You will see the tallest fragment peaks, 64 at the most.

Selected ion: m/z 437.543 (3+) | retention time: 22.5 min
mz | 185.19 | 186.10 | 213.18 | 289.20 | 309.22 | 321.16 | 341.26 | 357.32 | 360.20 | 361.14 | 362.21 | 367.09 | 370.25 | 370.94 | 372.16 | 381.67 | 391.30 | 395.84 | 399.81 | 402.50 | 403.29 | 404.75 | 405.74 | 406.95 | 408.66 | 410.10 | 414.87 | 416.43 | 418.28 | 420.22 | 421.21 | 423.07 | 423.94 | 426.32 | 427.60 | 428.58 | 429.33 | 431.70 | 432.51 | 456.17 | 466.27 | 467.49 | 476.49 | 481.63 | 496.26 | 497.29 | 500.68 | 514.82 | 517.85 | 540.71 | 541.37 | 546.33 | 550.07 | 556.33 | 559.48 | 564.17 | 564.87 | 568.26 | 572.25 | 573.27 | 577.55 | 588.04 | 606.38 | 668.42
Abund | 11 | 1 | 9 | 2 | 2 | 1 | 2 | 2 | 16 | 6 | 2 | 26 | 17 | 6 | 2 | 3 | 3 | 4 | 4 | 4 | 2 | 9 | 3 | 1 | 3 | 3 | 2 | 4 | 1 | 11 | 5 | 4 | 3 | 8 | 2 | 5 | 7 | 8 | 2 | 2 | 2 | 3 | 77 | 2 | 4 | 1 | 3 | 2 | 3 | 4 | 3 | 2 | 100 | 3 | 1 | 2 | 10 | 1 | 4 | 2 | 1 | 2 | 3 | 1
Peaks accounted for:
370.25 y7++
476.49 y9++ +PD
550.07 y10++ +M[Oxidation]
367.09 y10+++
606.38 y11++ +I
404.75 y11+++
213.18 b2+ +VI
360.20 b3+ +M[Oxidation]
572.25 b5+ +PD
185.19 a2+
361.14 b3+ M+1
Likeliest peptide: VIM[Oxidation]PDAPDHGSR [confident]
Matched intensity: 62% | Bonds covered: 4 of 11 | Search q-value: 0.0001 | Species: Escherichia coli

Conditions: Organism: Escherichia coli. The study asks how formylation or acetylation of initiator methionines affects their oxidation and their enzymatic reduction by methionine sulfoxide reductases. These two runs appear to be in vitro assays of a formylated MobB N-terminal substrate reduced by MsrA or by MsrB. Experimental condition: method: C18 nanoLC, Orbitrap Fusion Lumos, positive mode, DDA CID. The digesting enzyme was trypsin. Ion dissociation was performed by CID. Expect fragment mass errors of up to 0.5 m/z.